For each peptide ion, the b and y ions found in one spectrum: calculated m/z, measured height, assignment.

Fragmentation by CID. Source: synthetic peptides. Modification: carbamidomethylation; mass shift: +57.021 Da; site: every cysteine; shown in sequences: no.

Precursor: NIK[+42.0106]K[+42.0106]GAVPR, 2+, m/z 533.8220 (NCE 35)
175.119   50 (y1)
228.134   100 (b2)
272.172   999 (y2)
371.240   270 (y3)
398.240   220 (b3)
420.259   480 (y7²⁺)
442.277   60 (y4)
446.766   20 (b8²⁺)
476.801   130 (y8²⁺)
499.299   350 (y5)
568.345   200 (b4)
625.367   20 (b5)
669.404   380 (y6)
696.404   230 (b6)
795.472   939 (b7)
839.510   410 (y7)
892.525   40 (b8)

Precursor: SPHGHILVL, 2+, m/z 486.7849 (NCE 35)
185.092   20 (b2)
231.170   120 (y2)
315.161   30 (b6²⁺)
344.254   30 (y3)
371.703   160 (b7²⁺)
394.742   609 (y7²⁺)
421.238   999 (b8²⁺)
629.315   40 (b6)
742.399   170 (b7)
788.478   10 (y7)
841.468   40 (b8)

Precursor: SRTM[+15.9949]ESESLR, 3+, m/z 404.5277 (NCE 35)
173.098   18 (b3²⁺)
175.119   127 (y1)
244.140   164 (b2)
246.615   218 (b4²⁺)
252.642   36 (y4²⁺)
288.203   218 (y2)
296.158   182 (y5²⁺)
311.137   363 (b5²⁺)
345.188   309 (b3)
354.653   999 (b6²⁺)
360.680   54 (y6²⁺)
375.235   763 (y3)
419.174   418 (b7²⁺)
434.197   18 (y7²⁺)
462.690   127 (b8²⁺)
484.721   109 (y8²⁺)
492.223   145 (b4)
504.278   781 (y4)
519.232   54 (b9²⁺)
591.310   218 (y5)
621.266   200 (b5)
708.298   36 (b6)
720.352   54 (y6)